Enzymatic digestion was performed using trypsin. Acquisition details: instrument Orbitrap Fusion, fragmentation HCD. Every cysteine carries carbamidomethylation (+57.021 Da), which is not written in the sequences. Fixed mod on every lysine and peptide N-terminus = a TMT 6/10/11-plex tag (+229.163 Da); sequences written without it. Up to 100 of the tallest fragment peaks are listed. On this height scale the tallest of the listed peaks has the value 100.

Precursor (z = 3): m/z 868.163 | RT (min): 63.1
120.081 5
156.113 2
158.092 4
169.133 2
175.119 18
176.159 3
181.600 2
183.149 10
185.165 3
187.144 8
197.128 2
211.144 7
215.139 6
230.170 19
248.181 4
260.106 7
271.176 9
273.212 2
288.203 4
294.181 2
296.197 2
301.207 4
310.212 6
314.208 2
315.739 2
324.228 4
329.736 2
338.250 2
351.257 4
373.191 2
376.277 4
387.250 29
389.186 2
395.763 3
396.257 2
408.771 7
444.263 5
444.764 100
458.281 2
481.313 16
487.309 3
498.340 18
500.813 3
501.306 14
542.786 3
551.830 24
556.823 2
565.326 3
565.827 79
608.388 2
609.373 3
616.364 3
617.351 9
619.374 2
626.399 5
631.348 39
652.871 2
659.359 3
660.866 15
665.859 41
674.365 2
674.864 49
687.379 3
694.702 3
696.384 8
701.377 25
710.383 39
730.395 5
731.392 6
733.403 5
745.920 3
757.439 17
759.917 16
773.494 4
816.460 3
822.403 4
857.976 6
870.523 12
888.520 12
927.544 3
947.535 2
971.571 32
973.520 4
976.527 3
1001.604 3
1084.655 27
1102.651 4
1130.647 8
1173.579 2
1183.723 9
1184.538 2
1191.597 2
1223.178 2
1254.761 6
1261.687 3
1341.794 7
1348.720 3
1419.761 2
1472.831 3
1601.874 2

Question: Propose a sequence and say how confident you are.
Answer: AKDDLEMSAVITIMQPILR
Reliability: 0.99

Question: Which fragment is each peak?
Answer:
* 158.092 = y_1-NH3
* 175.119 = y_1
* 183.149 = internal PI-CO
* 187.144 = internal IT-CO
* 197.128 = internal IT-H2O
* 211.144 = internal PI
* 215.139 = internal IT
* 230.170 = cleaved tag
* 260.106 = internal MQ
* 271.176 = y_2-NH3
* 273.212 = a_1
* 288.203 = y_2
* 296.197 = internal VIT-H2O
* 301.207 = b_1
* 314.208 = internal VIT
* 324.228 = internal PIL
* 329.736 = b_2++
* 373.191 = internal IMQ
* 387.250 = b_3++
* 389.186 = internal MSAV
* 444.764 = b_4++
* 481.313 = y_4-NH3
* 498.340 = y_4
* 501.306 = b_5++
* 556.823 = b_6-H2O++
* 565.827 = b_6++
* 609.373 = y_5-NH3
* 619.374 = y_11-NH3++
* 626.399 = y_5
* 631.348 = b_7++
* 665.859 = b_8-H2O++
* 674.864 = b_8++
* 701.377 = b_9-H2O++
* 710.383 = b_9++
* 757.439 = y_6
* 759.917 = b_10++
* 773.494 = b_3
* 816.460 = b_11++
* 857.976 = y_15++
* 870.523 = y_7
* 888.520 = b_4
* 971.571 = y_8
* 1001.604 = b_5
* 1084.655 = y_9
* 1102.651 = a_6
* 1130.647 = b_6
* 1183.723 = y_10
* 1254.761 = y_11
* 1261.687 = b_7
* 1341.794 = y_12
* 1348.720 = b_8
* 1419.761 = b_9
* 1472.831 = y_13
* 1601.874 = y_14

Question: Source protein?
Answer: Inositol 1,4,5-trisphosphate-gated calcium channel ITPR1 (Itpr1, P29994), residues 1953 to 1971.

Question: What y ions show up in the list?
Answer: y1, y2, y4, y5, y6, y7, y8, y9, y10, y11, y12, y13, y14 and y15.

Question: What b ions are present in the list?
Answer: b1, b2, b3, b4, b5, b6, b7, b8, b9, b10 and b11.